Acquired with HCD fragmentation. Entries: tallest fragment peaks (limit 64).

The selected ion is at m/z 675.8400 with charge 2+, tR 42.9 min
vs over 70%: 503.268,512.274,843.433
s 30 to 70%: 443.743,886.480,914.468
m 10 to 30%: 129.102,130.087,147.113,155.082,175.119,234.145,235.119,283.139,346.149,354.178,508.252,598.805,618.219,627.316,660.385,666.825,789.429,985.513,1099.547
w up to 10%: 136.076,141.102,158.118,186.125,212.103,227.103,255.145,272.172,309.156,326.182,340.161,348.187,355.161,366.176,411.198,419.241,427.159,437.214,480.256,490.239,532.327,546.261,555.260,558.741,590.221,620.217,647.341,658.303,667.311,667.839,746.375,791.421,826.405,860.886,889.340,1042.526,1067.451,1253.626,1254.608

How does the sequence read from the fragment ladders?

With a charge of 2+, the precursor at m/z 675.8400 amounts to 1349.665 Da as a neutral molecule.

y ladder, read from the C-terminal end, beginning with water plus a proton (19.018):
y1 175.119: +156.101 = R
y ion 546.261: +371.142 = a gap of unknown composition
y ion 746.375: +200.114 = possibly L/I + S, or T + V
y ion 843.433: +97.058 = P
y ion 914.468: +71.035 = A
y ion 985.513: +71.045 = A
y ion 1042.526: +57.013 = G
y ion 1099.547: +57.021 = G
y ion 1253.626: +154.079 = possibly G + P
Subtract the last y ion from the whole peptide (MH+): 97.05 = P

b ladder (N-terminus first), start = proton (1.007):
b2 155.082: +154.075 = possibly G + P
b4 309.156: +154.074 = possibly G + P
b5 366.176: +57.020 = G
b6 437.214: +71.038 = A
b7 508.252: +71.038 = A

From b 155.082, y 1253.626 and the neutral mass: 57.03 = G
From b 155.082, y 1099.547 and the neutral mass: 97.05 = P

That gives PGPGGAAP{200.114}{371.142}R; these steps do not settle the rest.

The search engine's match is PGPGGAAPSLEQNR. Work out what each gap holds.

200.114: SL, 200.116 by calculation
371.142: EQN, 371.144 by calculation
The whole peptide comes to 1349.669 Da, against 1349.665 measured.

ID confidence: high, 99%
Peaks accounted for:
155.08 → b_2
175.12 → y_1
212.10 → int. GPG
283.14 → int. PGGA
309.16 → b_4
354.18 → int. PGGAA
366.18 → b_5
437.21 → b_6
480.26 → a_7
490.24 → b_7-H2O
508.25 → b_7
546.26 → y_4
598.81 → y_12²⁺
627.32 → y_13²⁺
746.38 → y_6
826.41 → y_7-NH3
843.43 → y_7
914.47 → y_8
985.51 → y_9
1042.53 → y_10
1099.55 → y_11
1253.63 → y_13